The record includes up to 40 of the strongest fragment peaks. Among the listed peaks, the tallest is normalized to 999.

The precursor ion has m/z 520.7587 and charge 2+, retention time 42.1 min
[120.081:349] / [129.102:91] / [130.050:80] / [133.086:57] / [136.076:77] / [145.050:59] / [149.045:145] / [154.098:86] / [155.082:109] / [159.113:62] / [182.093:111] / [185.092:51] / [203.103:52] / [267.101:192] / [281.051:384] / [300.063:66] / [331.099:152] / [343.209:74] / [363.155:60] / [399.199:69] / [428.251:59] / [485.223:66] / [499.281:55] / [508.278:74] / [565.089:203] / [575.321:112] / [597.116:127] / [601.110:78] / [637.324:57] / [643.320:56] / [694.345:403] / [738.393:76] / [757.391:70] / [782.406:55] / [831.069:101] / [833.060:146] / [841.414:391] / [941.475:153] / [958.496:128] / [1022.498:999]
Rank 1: QAFGEKITM[Oxidation] (secure)
PTMs: oxidation on M9
Chemical formula: C45H73N11O15S
Intensity explained: 32%
Backbone bonds with an ion: 5 of 8
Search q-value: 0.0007
Neutral mass: 1039.503 Da
Order not fixed by the main ion series: Q1-A2, K6-I7, T8-M9
Explained peaks:
mz,ion
694.345,y6
841.414,y7
120.081,immonium F
267.101,y2
182.093,b2-H2O
508.278,y4
757.391,b7-NH3
428.251,internal-GEKI
637.324,y5
643.320,b6-H2O
203.103,y2-CH4SO

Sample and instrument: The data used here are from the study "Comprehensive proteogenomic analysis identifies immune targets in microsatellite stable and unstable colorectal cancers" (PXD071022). The sample was obtained from Homo sapiens. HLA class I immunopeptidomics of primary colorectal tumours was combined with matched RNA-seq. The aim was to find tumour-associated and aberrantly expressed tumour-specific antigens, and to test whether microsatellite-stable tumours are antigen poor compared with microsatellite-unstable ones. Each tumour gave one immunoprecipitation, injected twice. Conditions of this sample: material: primary tumor tissue (sigmoid colon); clinical group: colon adenocarcinoma; extract: HLA class I peptides (W6/32 immunoprecipitation). The analysis was done without digesting the sample with a protease. Spectra from Orbitrap Ascend.